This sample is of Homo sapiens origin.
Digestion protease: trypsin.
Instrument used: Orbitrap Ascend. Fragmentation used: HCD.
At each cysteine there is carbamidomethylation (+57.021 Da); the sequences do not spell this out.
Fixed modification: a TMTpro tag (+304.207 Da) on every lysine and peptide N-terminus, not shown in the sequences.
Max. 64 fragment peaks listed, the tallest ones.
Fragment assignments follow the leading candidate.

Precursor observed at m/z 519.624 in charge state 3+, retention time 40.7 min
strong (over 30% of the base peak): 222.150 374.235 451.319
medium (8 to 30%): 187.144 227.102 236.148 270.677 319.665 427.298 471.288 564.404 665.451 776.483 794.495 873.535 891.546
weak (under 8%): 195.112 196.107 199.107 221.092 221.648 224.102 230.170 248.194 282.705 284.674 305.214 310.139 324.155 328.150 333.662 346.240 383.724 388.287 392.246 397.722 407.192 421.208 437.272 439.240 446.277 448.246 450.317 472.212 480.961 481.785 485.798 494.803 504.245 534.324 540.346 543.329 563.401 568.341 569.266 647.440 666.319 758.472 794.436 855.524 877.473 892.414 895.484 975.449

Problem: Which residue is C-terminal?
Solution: Lysine (K).

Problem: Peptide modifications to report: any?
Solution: Yes, it is modified: phosphorylation on S1.

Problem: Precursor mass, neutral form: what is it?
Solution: The m/z less the proton mass (1.00728), all multiplied by 3, is 1555.850 Da.

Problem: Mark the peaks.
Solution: 451.319 is y1 +K, 564.404 is y2 +I, 282.705 is y2 2+, 665.451 is y3 +T, 794.495 is y4 +E, 891.546 is y5 +P, 446.277 is y5 2+, 494.803 is y6 2+ +P, 543.329 is y7 2+ +P, 472.212 is b1 +S(+79.97), 569.266 is b2 +P, 666.319 is b3 +P, 892.414 is b5 +PE, 647.440 is y3-H2O, 776.483 is y4-H2O, 873.535 is y5-H2O, 437.272 is y5-H2O 2+, 485.798 is y6-H2O 2+, 534.324 is y7-H2O 2+, 471.288 is b2-H3PO4, 568.341 is b3-H3PO4, 794.436 is b5-H3PO4, 895.484 is b6-H3PO4, 975.449 is b6-H2O, 195.112 is int PP, 199.107 is int PE-CO, 227.102 is int PE, 310.139 is int PET-H2O, 324.155 is int PPE, 328.150 is int PET, 421.208 is int PPPE, 305.214 is cleaved tag

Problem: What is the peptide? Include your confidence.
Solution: S(+79.97)PPPETIK - very likely, 90% / S(+79.97)PPPETLK - long shot, 10%

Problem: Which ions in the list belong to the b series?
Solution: b1, b2, b3 and b5.

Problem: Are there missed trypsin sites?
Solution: Zero missed sites.